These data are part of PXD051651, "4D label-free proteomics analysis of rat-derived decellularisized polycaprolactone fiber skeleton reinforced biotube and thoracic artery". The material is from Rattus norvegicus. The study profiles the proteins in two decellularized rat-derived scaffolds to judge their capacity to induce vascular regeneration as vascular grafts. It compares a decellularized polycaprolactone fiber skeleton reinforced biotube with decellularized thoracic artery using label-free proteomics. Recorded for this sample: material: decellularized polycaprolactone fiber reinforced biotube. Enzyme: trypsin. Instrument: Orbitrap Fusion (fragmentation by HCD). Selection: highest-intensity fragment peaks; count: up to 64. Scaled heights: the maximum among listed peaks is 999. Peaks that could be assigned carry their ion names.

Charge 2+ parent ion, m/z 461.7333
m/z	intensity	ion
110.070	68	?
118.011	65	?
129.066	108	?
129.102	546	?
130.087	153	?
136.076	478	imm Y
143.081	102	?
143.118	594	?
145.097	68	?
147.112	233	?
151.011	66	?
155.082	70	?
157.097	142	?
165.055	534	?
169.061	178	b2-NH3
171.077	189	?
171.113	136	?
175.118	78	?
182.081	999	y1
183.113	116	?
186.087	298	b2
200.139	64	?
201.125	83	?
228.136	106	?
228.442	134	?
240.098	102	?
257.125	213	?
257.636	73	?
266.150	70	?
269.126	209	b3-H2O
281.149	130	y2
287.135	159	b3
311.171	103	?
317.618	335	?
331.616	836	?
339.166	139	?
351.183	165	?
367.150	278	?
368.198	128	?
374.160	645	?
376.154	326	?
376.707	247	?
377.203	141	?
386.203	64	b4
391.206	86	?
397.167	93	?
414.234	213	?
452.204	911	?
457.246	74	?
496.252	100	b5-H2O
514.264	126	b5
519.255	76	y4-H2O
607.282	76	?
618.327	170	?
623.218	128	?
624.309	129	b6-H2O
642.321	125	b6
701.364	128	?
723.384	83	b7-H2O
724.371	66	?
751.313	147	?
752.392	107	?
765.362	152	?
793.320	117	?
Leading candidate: GQTVQQVY (prob. 99%)
Modifications: none
Molecular formula: C40H63N11O14
Explained intensity: 24%
Bond coverage: 6 of 7
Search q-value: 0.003
Observed mass: 921.452 Da
Stretches of unproven order: G1-Q2